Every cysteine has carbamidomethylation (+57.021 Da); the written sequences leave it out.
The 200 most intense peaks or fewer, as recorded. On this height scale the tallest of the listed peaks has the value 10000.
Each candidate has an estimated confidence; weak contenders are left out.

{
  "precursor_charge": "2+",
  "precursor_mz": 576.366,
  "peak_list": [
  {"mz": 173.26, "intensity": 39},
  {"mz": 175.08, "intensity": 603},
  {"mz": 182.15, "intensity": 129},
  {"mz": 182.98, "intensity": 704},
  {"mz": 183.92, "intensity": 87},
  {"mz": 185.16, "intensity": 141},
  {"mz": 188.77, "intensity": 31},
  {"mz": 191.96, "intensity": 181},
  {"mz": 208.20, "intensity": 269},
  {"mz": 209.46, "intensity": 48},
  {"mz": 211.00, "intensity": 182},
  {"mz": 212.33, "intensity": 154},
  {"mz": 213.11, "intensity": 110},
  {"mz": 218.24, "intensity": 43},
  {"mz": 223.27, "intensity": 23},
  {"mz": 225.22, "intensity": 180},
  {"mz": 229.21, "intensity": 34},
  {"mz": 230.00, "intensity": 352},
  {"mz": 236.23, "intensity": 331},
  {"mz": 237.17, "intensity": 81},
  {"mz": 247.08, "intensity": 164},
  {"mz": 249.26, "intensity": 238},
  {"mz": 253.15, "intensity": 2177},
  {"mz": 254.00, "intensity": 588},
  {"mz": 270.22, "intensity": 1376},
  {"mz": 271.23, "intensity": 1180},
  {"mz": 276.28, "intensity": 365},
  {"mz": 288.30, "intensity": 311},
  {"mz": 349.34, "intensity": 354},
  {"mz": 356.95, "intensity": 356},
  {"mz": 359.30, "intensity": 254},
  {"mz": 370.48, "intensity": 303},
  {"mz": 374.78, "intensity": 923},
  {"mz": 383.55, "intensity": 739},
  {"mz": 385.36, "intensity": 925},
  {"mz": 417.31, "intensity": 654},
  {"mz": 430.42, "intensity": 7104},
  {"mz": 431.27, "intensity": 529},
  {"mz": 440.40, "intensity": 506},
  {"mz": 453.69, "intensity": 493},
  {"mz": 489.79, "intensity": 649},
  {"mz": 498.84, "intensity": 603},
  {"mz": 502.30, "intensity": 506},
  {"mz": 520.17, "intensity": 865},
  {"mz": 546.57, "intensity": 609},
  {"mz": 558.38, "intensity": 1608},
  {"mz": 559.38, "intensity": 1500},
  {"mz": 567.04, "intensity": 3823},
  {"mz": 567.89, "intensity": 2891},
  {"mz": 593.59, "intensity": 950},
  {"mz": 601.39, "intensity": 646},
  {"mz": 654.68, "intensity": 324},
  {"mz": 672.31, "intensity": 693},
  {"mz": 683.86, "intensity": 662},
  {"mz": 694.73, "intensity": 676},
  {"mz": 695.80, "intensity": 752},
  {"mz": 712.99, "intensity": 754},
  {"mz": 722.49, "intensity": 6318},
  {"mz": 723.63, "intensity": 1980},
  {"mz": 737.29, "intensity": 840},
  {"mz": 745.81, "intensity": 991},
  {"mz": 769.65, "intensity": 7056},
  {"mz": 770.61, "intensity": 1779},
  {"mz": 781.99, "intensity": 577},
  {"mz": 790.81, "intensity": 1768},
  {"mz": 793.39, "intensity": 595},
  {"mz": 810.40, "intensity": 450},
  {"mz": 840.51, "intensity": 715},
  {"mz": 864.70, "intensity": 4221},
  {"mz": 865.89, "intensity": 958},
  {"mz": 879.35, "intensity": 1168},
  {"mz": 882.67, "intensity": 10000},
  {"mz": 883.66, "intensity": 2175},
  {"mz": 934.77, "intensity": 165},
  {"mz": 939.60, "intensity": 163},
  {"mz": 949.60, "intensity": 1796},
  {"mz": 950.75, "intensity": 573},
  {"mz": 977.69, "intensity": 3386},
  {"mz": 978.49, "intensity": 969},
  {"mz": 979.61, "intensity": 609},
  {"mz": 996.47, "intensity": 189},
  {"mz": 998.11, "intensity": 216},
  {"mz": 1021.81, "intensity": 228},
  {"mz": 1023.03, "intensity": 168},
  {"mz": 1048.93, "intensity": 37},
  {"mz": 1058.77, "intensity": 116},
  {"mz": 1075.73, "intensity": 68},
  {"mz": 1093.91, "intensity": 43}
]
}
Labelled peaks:
175.08: y1
288.30: y2
359.30: y3
430.42: y4
769.65: y7
385.36: y7^2+
882.67: y8
520.17: y9^2+
270.22: b2
383.55: b3
593.59: b5
722.49: b6
864.70: b8
977.69: b9
1021.81: y9-NH3
253.15: b2-NH3
567.04: precursor-H2O^2+
431.27: y4 isotope
723.63: b6 isotope
770.61: y7 isotope
865.89: b8 isotope
883.66: y8 isotope
978.49: b9 isotope
Matches:
#1 LRLPLEAALR, 0.99
Modifications: none
From protein: Epiplakin (EPPK1, P58107)
Measured neutral mass: 1150.717 Da

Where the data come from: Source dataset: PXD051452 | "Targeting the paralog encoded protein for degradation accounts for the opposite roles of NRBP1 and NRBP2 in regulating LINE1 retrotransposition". Sample species: Homo sapiens. Enzymatic digestion was performed using trypsin. Fragment tolerance: 0.5 m/z.